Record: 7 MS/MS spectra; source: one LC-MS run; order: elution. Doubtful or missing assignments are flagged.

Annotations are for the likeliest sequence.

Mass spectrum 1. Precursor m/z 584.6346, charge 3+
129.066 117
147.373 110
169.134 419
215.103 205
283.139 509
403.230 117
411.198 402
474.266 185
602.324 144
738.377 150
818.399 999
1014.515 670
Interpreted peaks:
y3 +QQK	403.230
y4 +A	474.266
y5 +Q	602.324
y7 +SE	818.399
y9 +PV	1014.515
b2 +VD	215.103
b7	738.377
int PGQ	283.139
int PGQQ	411.198
Best candidate: VDLPGQQPVSEQAQQK
Probability: 0.90
Monoisotopic mass: 1750.8850 Da | Matched intensity: 84% | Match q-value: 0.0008 | Stretches of unproven order: V1-D2, L3-Q7, P8-V9, S10-E11, Q14-K16

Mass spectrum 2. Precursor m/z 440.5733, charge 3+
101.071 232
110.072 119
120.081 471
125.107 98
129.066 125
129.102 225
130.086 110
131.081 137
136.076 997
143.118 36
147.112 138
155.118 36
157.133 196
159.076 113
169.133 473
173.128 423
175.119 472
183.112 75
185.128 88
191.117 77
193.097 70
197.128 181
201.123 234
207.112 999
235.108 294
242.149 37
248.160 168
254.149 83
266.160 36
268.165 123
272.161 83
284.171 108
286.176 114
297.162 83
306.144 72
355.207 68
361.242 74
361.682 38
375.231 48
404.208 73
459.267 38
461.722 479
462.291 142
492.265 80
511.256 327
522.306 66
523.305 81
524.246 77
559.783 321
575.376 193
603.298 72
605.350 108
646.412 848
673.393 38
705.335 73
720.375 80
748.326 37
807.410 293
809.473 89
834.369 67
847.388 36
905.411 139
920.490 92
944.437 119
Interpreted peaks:
y1 +K	147.112
y2 +H	284.171
y3 +A	355.207
y4 +H	492.265
y5 +L	605.350
y6 +D	720.375
y7 +S	807.410
y7²⁺	404.208
y8 +L	920.490
b2 +GA	129.066
b3 +L	242.149
y1-H2O	129.102
y1-NH3	130.086
y2-H2O	266.160
a2	101.071
immonium H	110.072
Best candidate: GALSALSDLHAHK
Probability: 0.90
Monoisotopic mass: 1318.6993 Da | Matched intensity: 17% | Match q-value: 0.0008 | Stretches of unproven order: G1-A2, S4-A5

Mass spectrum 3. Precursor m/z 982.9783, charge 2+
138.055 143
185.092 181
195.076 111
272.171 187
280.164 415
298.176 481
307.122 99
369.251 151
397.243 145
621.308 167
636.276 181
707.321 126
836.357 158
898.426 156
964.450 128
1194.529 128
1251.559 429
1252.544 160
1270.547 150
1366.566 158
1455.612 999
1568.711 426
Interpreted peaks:
y6	621.308
y8 +NY	898.426
y11 +EQD	1270.547
y13 +GQ	1455.612
y14 +L	1568.711
b2 +PS	185.092
b3 +I	298.176
b4 +V	397.243
y11-H2O	1252.544
b3-H2O	280.164
a4	369.251
Best candidate: PSIVLGQEQDNYGGGFQR
Probability: 0.90
Monoisotopic mass: 1963.9388 Da | Matched intensity: 65% | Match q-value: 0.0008 | Stretches of unproven order: P1-S2, G6-Q7, E8-D10, N11-Y12, G13-R18

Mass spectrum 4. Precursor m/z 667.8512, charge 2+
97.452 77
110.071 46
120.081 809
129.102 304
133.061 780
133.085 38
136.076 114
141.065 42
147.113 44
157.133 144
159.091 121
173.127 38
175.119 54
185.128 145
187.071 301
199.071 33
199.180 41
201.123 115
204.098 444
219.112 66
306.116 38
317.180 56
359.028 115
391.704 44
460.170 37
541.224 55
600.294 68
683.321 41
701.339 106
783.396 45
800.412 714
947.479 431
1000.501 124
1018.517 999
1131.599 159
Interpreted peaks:
y1 +N	133.061
y2 +A	204.098
y3 +L	317.180
b5	600.294
b6 +T	701.339
b7 +V	800.412
b8 +F	947.479
b9 +A	1018.517
b10 +L	1131.599
y2-NH3	187.071
b7-H2O²⁺	391.704
b9-H2O	1000.501
int AL-CO	157.133
int TV-CO	173.127
int AL	185.128
int TV	201.123
int FA	219.112
immonium F	120.081
Best candidate: KLDQDTVFALAN
Probability: 0.99
Monoisotopic mass: 1333.6878 Da | Matched intensity: 82% | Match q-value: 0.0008 | Stretches of unproven order: K1-D5

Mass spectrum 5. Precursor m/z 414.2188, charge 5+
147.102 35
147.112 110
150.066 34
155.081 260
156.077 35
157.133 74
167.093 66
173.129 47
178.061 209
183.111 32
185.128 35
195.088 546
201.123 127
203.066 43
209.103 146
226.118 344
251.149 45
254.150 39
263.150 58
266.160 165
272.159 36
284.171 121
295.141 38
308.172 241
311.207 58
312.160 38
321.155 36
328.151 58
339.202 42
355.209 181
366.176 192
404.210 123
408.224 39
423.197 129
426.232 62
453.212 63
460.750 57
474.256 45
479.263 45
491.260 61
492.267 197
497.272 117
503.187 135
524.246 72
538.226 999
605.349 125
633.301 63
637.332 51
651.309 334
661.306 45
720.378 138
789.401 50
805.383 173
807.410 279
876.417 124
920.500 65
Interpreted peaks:
y1 +K	147.112
y2 +H	284.171
y3 +A	355.209
y4 +H	492.267
y5 +L	605.349
y6 +D	720.378
y7 +S	807.410
y7²⁺	404.210
y8 +L	920.500
y8²⁺	460.750
b2 +GH	195.088
b3 +L	308.172
b4 +D	423.197
b5 +D	538.226
b6 +L	651.309
b8 +PG	805.383
b9 +A	876.417
y2-H2O	266.160
y4-H2O	474.256
y7-H2O	789.401
b6-H2O	633.301
a2	167.093
int PG	155.081
int AL-CO	157.133
int LS-CO	173.129
int LS-H2O	183.111
int AL	185.128
int LS	201.123
int SD	203.066
int HA	209.103
int PGA	226.118
int HL	251.149
int ALS-H2O	254.150
int ALS	272.159
int LPGA	339.202
int HLD	366.176
int PGALS	426.232
int SDLH	453.212
int PGALSA	497.272
Best candidate: GHLDDLPGALSALSDLHAHK
Probability: 0.99
Monoisotopic mass: 2066.0545 Da | Matched intensity: 85% | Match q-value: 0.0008 | Stretches of unproven order: G1-H2, P7-G8, L10-A12

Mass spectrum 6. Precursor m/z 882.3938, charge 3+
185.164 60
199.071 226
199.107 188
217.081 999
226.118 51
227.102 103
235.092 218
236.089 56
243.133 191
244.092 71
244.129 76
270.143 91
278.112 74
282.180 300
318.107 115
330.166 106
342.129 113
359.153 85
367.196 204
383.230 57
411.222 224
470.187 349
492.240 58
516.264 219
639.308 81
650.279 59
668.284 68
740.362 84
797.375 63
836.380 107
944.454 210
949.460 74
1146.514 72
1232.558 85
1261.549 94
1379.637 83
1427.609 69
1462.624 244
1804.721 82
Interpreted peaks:
y2 +ES	235.092
y5 +PAI	516.264
b4	492.240
b5 +F	639.308
b6 +T	740.362
b7 +G	797.375
b8 +F	944.454
b9 +W(+15.99)	1146.514
b10 +D	1261.549
b12 +SN	1462.624
y2-H2O	217.081
y3-H2O	330.166
int PT	199.107
int QP	226.118
int PE	227.102
int IE	243.133
int DQ	244.092
int DK	244.129
int TPA	270.143
int PAI	282.180
int W(+15.99)D	318.107
int PED	342.129
int PTPA	367.196
int TPAI	383.230
int PAIE	411.222
int PEDQ	470.187
int PEDQPT	668.284
Best candidate: FTDKFTGFW(+15.99)DSNPEDQPTPAIES
Probability: 0.40

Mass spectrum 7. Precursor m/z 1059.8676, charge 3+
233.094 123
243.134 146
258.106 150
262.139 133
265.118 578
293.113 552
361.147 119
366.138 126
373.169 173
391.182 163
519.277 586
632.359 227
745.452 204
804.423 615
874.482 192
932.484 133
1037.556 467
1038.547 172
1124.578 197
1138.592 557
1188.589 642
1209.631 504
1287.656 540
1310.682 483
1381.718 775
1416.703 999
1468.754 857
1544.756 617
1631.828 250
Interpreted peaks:
y2 +DK	262.139
y3 +E	391.182
y4 +K	519.277
y5 +L	632.359
y6 +L	745.452
y7 +E	874.482
y8 +Y	1037.556
y9 +T	1138.592
y10 +A	1209.631
y11 +T	1310.682
y12 +A	1381.718
y13 +S	1468.754
b2 +YE	293.113
b6	804.423
b10	1188.589
b11 +V	1287.656
b12 +E	1416.703
b13 +Q	1544.756
y3-H2O	373.169
a2	265.118
int EL	243.134
int EQ	258.106
Best candidate: YELELRPTGEVEQYSATATYELLKEDK at M+2
Probability: 0.99
Monoisotopic mass: 3174.5609 Da | Matched intensity: 90% | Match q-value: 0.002 | Stretches of unproven order: Y1-E2, L3-R6, P7-E10, D26-K27

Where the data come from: The protease used was trypsin. Instrument of acquisition: Q Exactive Plus.